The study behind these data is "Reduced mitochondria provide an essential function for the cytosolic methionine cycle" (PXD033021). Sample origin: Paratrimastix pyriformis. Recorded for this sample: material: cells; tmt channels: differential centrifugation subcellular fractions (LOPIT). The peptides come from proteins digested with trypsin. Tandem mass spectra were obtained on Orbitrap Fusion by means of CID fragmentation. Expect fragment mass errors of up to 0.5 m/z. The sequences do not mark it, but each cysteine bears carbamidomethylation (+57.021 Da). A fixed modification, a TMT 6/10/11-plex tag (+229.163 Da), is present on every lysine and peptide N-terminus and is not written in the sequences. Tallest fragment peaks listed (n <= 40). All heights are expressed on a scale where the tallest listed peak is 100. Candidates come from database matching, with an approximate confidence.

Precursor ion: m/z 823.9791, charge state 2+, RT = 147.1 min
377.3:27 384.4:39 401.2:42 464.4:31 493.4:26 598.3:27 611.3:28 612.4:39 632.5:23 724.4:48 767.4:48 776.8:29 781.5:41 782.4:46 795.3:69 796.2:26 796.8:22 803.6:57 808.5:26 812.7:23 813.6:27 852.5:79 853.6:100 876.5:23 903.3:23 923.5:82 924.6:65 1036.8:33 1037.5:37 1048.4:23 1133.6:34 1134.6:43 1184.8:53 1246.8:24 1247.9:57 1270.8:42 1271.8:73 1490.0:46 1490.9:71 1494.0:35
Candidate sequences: {"FSFLGAPLALPER": 0.99}
Chemical formula: C76[13C]4H124N17[15N]O19
Theoretical neutral mass: 1645.9395 Da
Matched intensity: 36%
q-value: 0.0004
Protein match: Uncharacterized protein (PAPYR_6969, A0ABQ8UE24)
Location: 435-447
Organism: Paratrimastix pyriformis
Observed mass: 1645.944 Da
Peaks accounted for:
  377.3 b1
  401.2 y3
  464.4 b2
  611.3 b3
  724.4 b4
  781.5 b5
  795.3 y7
  796.2 y7 13C
  852.5 b6
  923.5 y9
  1036.8 y10
  1133.6 b9
  1246.8 b10
  1270.8 y12